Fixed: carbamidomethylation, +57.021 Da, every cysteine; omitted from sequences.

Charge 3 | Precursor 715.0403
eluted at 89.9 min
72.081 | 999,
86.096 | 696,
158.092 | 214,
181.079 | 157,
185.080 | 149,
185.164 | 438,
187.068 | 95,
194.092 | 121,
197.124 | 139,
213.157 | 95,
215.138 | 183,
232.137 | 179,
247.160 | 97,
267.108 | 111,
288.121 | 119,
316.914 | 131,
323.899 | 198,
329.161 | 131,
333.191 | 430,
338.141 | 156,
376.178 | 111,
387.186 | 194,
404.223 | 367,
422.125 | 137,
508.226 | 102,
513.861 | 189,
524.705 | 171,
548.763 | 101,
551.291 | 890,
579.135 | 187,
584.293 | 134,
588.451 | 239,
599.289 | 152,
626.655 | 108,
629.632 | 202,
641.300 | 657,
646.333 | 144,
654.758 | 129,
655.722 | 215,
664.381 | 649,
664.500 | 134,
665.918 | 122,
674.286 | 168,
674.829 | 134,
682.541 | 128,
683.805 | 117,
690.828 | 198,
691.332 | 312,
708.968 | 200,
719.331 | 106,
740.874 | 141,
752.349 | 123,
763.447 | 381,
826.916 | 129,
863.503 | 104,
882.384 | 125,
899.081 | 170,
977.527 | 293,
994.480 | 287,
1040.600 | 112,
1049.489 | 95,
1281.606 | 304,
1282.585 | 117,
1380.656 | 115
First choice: VITDHGEEITADVVLFATGR, very strong
PTMs: none
Cleavages seen: 11 of 19
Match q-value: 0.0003
Source protein: Glutathione reductase (GR, A0A6G8IU05)
Location: 276-295
Order not shown by the fragments: V1-I2, T3-E7, E8-I9, T10-A11, G19-R20
Annotated peaks: imm. V (72.081), y5 (551.291), imm. L/I (86.096), b12^2 (641.300), y6 (664.381), a2 (185.164), y3 (333.191), y7 (763.447), y4 (404.223), b13^2 iso1 (691.332), b12 (1281.606), y9 (977.527), b9 (994.480), y1-NH3 (158.092), b13^2 (690.828), internal-TADV (387.186), internal-IT (215.138), y2 (232.137), b7 (752.349), b13 (1380.656), b2 (213.157), internal-GE (187.068)

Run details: The sample under study is from Morus alba. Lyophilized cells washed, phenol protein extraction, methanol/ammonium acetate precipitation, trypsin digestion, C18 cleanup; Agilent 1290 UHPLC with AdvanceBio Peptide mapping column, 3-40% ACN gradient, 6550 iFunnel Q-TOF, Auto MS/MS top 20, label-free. Recorded for this sample: material: suspension culture cells; extract: total protein, phenol extraction, tryptic digest. Cleaved with trypsin. Data were collected with CID fragmentation on 6550 iFunnel Q-TOF LC/MS.